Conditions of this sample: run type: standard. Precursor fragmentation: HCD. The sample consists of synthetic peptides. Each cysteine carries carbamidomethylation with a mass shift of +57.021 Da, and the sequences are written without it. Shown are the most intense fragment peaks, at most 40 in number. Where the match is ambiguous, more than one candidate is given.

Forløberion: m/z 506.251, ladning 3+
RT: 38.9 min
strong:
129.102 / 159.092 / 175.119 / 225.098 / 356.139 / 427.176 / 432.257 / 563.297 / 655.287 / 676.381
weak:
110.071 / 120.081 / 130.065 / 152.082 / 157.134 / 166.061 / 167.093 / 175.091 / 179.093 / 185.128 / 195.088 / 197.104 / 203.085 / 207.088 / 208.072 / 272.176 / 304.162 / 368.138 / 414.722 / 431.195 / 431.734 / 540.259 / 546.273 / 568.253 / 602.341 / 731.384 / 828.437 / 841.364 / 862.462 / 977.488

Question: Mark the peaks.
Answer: H immonium at 110.071 | int. AL-CO at 157.134 | W immonium at 159.092 | int. MA-CO at 175.091 | y1 at 175.119 | int. AL at 185.128 | a2 at 197.104 | int. MA at 203.085 | b2-H2O at 207.088 | b2 at 225.098 | y2 at 304.162 | b3 at 356.139 | b4 at 427.176 | int. MALD at 431.195 | y6++ at 431.734 | y3 at 432.257 | b5 at 540.259 | y4-NH3 at 546.273 | y4 at 563.297 | b6 at 655.287 | y5 at 676.381 | b7 at 841.364 | y6 at 862.462 | y7 at 977.488

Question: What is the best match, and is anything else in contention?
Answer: SHMALDWIMKER (almost certain, 99%)

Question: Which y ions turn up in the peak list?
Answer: y1, y2, y3, y4, y5, y6 and y7.

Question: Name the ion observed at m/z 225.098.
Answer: Peak m/z 225.098 -> b2: the first 2 residues (SH), charge 1+.

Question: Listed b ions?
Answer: b2, b3, b4, b5, b6 and b7.